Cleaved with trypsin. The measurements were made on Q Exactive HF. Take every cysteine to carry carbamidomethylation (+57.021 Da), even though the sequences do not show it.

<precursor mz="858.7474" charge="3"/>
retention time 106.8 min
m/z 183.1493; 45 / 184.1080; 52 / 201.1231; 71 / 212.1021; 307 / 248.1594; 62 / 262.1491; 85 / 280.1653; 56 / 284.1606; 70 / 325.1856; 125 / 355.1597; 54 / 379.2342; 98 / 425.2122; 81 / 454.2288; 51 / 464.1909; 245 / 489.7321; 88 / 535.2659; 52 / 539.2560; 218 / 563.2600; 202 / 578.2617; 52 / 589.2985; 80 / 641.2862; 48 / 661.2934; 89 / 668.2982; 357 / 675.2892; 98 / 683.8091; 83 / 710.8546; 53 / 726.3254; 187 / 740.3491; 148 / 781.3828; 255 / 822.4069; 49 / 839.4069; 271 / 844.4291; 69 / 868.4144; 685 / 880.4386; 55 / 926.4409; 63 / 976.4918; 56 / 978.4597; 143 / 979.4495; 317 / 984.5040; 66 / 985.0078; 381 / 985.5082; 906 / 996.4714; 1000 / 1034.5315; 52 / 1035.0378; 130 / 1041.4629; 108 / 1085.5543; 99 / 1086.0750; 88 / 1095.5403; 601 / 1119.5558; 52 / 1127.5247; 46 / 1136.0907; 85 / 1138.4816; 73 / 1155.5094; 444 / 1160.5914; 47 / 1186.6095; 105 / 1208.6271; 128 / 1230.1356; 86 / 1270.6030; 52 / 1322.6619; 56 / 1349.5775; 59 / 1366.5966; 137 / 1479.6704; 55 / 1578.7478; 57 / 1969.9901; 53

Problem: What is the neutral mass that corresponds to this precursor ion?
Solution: In daltons, 2573.220, from (m/z − 1.00728) × 3.

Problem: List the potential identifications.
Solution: YYHVYISDNPNLVQSIENYSR
Estimated probability: 99%

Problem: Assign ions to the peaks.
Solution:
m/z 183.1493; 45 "unknown" / 184.1080; 52 "internal NP-CO" / 201.1231; 71 "internal IS" / 212.1021; 307 "internal NP" / 248.1594; 62 "unknown" / 262.1491; 85 "y2" / 280.1653; 56 "unknown" / 284.1606; 70 "unknown" / 325.1856; 125 "internal PNL" / 355.1597; 54 "unknown" / 379.2342; 98 "unknown" / 425.2122; 81 "y3" / 454.2288; 51 "unknown" / 464.1909; 245 "b3" / 489.7321; 88 "y8-H2O²⁺" / 535.2659; 52 "a4" / 539.2560; 218 "y4" / 563.2600; 202 "b4" / 578.2617; 52 "b9²⁺" / 589.2985; 80 "unknown" / 641.2862; 48 "unknown" / 661.2934; 89 "unknown" / 668.2982; 357 "y5" / 675.2892; 98 "b11-NH3²⁺" / 683.8091; 83 "b11²⁺" / 710.8546; 53 "unknown" / 726.3254; 187 "b5" / 740.3491; 148 "b12²⁺" / 781.3828; 255 "y6" / 822.4069; 49 "unknown" / 839.4069; 271 "b6" / 844.4291; 69 "unknown" / 868.4144; 685 "y7" / 880.4386; 55 "unknown" / 926.4409; 63 "b7" / 976.4918; 56 "unknown" / 978.4597; 143 "y8-H2O" / 979.4495; 317 "y8-NH3" / 984.5040; 66 "unknown" / 985.0078; 381 "unknown" / 985.5082; 906 "unknown" / 996.4714; 1000 "y8" / 1034.5315; 52 "unknown" / 1035.0378; 130 "unknown" / 1041.4629; 108 "b8" / 1085.5543; 99 "unknown" / 1086.0750; 88 "unknown" / 1095.5403; 601 "y9" / 1119.5558; 52 "unknown" / 1127.5247; 46 "unknown" / 1136.0907; 85 "unknown" / 1138.4816; 73 "b9-NH3" / 1155.5094; 444 "b9" / 1160.5914; 47 "unknown" / 1186.6095; 105 "unknown" / 1208.6271; 128 "y10" / 1230.1356; 86 "unknown" / 1270.6030; 52 "unknown" / 1322.6619; 56 "y11" / 1349.5775; 59 "b11-NH3" / 1366.5966; 137 "b11" / 1479.6704; 55 "b12" / 1578.7478; 57 "b13" / 1969.9901; 53 "unknown"

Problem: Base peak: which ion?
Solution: For m/z 996.4714, the assignment is y8: the last 8 residues (QSIENYSR), charge 1+.

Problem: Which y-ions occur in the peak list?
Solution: y2, y3, y4, y5, y6, y7, y8, y9, y10 and y11.

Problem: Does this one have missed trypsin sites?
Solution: None present.